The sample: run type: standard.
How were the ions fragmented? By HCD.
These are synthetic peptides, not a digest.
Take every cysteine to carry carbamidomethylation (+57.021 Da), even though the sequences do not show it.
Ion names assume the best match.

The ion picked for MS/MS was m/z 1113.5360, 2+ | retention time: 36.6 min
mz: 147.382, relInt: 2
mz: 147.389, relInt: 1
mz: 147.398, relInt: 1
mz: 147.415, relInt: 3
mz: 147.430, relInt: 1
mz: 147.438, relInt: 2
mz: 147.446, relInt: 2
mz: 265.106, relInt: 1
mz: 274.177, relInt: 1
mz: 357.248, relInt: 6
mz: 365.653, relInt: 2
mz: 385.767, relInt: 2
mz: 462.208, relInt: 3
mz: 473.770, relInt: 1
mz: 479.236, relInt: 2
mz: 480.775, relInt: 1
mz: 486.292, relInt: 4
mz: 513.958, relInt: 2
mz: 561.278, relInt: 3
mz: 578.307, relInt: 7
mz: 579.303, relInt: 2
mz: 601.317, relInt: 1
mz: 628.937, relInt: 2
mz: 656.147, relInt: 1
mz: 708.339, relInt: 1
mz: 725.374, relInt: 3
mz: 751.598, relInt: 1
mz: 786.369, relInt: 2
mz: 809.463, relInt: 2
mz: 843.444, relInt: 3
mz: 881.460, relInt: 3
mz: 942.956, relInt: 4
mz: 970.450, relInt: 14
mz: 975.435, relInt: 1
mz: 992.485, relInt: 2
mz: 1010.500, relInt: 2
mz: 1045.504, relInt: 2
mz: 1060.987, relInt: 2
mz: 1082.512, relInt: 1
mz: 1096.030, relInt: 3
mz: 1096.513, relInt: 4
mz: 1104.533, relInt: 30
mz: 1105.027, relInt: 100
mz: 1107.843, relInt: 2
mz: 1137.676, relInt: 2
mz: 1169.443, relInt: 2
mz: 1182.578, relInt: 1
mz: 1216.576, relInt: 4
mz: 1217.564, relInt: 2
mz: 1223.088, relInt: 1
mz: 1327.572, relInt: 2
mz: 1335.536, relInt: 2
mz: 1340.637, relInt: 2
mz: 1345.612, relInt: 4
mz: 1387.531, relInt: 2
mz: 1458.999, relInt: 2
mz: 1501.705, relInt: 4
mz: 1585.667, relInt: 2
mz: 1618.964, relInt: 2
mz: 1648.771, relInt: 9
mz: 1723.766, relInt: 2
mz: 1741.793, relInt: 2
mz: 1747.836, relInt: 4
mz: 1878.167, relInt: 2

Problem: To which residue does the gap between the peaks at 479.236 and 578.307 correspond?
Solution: Gap: 99.071 | Match: valine (V) | Residue mass: 99.068

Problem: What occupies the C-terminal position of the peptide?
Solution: Lysine, written K.

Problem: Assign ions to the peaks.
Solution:
mz,ion
1105.027,p-NH3++
1104.533,p-H2O++
1648.771,y15
578.307,b5
357.248,y3
486.292,y4
1501.705,y14
1216.576,y11
942.956,y17++
1747.836,y16
1345.612,y12
881.460,b8
561.278,b5-NH3
843.444,y7
725.374,b6
462.208,b4-NH3
992.485,y18++
1010.500,b9
479.236,b4
1723.766,b16-NH3
1045.504,y9
975.435,b18-NH3++
708.339,b6-NH3
601.317,y5

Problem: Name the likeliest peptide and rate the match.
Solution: QNVHVFGVEGNSDELDEPIK
Confidence: 99%

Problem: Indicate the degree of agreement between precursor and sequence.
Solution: Theory gives m/z 1113.5373; the error is then -1.2 ppm.

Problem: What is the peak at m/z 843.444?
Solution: The annotation at m/z 843.444 is y7, which stands for the last 7 residues (ELDEPIK), charge 1+.

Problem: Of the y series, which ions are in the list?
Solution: y3, y4, y5, y7, y9, y11, y12, y14, y15, y16, y17 and y18.

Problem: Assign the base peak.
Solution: The m/z 1105.027 peak is p-NH3++, meaning the whole peptide after loss of ammonia.